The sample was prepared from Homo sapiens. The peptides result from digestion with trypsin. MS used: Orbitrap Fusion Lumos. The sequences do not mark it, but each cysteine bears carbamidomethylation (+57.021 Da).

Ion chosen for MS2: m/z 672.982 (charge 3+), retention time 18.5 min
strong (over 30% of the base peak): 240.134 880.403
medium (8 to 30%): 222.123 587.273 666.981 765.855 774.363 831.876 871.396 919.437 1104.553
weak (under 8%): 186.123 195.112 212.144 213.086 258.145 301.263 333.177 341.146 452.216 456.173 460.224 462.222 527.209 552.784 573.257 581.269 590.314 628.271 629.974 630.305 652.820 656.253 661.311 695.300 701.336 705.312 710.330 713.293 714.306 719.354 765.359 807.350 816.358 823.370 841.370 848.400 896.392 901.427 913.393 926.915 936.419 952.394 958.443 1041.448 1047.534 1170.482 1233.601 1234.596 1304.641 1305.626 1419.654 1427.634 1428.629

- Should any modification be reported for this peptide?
  No modification to report.

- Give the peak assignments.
  y3 333.18 | y4 462.22 | y5 590.31 | y6 719.35 | y7 848.40 | y8 919.44 | y8++ 460.22 | y9 1047.53 | y10 1104.55 | y10++ 552.78 | y11 1233.60 | y12 1304.64 | y12++ 652.82 | y13 1419.65 | y13++ 710.33 | y14++ 774.36 | y15++ 831.88 | y16++ 880.40 | y16+++ 587.27 | y17+++ 629.97 | b2 258.15 | b8 913.39 | b13 1427.63 | b16++ 871.40 | y8-H2O 901.43 | y14-H2O++ 765.36 | y14-NH3++ 765.86 | y15-NH3++ 823.37 | b2-H2O 240.13 | b4-H2O 452.22 | b6-H2O 695.30 | b9-H2O 952.39 | b13-H2O++ 705.31 | b17-H2O++ 926.92 | prec-H2O+++ 666.98 | int GK 186.12 | int PD 213.09 | int PDQ 341.15 | int PDQD 456.17 | int PDQDA 527.21 | int PDQDAE 656.25 | y17+++ isotope 630.31 | y11 isotope 1234.60 | b13 isotope 1428.63

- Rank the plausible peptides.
  EKPDQDAEGKAEEKEGEK, 0.99